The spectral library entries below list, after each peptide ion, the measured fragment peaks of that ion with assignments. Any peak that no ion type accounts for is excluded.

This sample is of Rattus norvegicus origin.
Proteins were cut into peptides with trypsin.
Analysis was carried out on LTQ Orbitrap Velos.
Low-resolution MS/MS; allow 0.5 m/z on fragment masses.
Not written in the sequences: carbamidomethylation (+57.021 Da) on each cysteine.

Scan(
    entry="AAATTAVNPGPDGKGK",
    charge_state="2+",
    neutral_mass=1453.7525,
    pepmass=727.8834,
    mz=[297.2, 371.3, 389.2, 398.2, 469.2, 487.2, 558.4, 568.3, 569.4, 570.7, 586.2, 601.4, 621.4, 657.0, 658.3, 682.3, 692.5, 700.3, 701.4, 719.1, 737.3, 755.4, 756.4, 837.4, 851.4, 852.4, 853.4, 854.5, 869.5, 870.4, 968.5, 969.5, 1022.5, 1039.5, 1040.6, 1066.5, 1067.4, 1140.7, 1141.7, 1251.6, 1252.6],
    intensity=[39, 61, 295, 97, 196, 131, 38, 227, 47, 56, 157, 138, 206, 224, 144, 167, 62, 225, 71, 383, 122, 999, 353, 40, 93, 154, 40, 43, 768, 278, 415, 171, 45, 268, 140, 161, 70, 181, 63, 61, 47],
    ann=["b4-18", "y4-18", "y4", "b5-18", "b6-18", "b6", "a7", "b7-18", "b7-18 iso1", "y12^2", "b7", "y6", "y13^2", "y14^2", "y7", "b8-18", "y15^2", "b8", "b8 iso1", "parent-18^2", "y8-18", "y8", "y8 iso1", "b10-17", "y9-18", "y9-17", "y9-17 iso1", "b10", "y9", "y9 iso1", "y10", "y10 iso1", "y11-17", "y11", "y11 iso1", "b12", "b12 iso1", "y12", "y12 iso1", "b14", "b14 iso1"]
)
Est. probability: 0.99

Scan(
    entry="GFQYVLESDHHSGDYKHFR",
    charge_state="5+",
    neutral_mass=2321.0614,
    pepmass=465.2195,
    mz=[177.1, 205.0, 333.2, 375.8, 496.1, 539.0, 576.8, 595.2, 596.3],
    intensity=[401, 249, 107, 466, 356, 902, 999, 290, 71],
    ann=["a2", "b2", "b3", "y5^2", "b4 or y12^3", "y13^3", "y14^3", "b5", "b5 iso1"]
)
Est. probability: 0.99

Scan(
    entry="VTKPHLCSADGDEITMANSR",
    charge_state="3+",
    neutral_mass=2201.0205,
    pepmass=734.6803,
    mz=[376.2, 447.3, 448.3, 555.5, 578.3, 579.4, 641.5, 679.3, 680.4, 696.8, 706.0, 753.5, 762.6, 792.4, 793.4, 804.1, 813.1, 820.4, 878.6, 914.2, 921.5, 922.6, 937.7, 994.5, 1001.8, 1093.6, 1094.5, 1208.6],
    intensity=[88, 280, 51, 146, 343, 98, 153, 999, 322, 43, 381, 161, 729, 281, 94, 107, 437, 36, 344, 171, 124, 36, 268, 34, 87, 120, 62, 36],
    ann=["y3", "y4", "y4 iso1", "b10^2", "y5", "y5 iso1", "b12^2", "y6", "y6 iso1", "b13-18^2", "b13^2", "b14-18^2", "b14^2", "y7", "y7 iso1", "b15-18^2", "b15^2", "y15^2", "b16^2", "b17^2", "y8", "y8 iso1", "y17^2", "b9", "y18^2", "y10", "y10 iso1", "y11"]
)
Est. probability: 0.99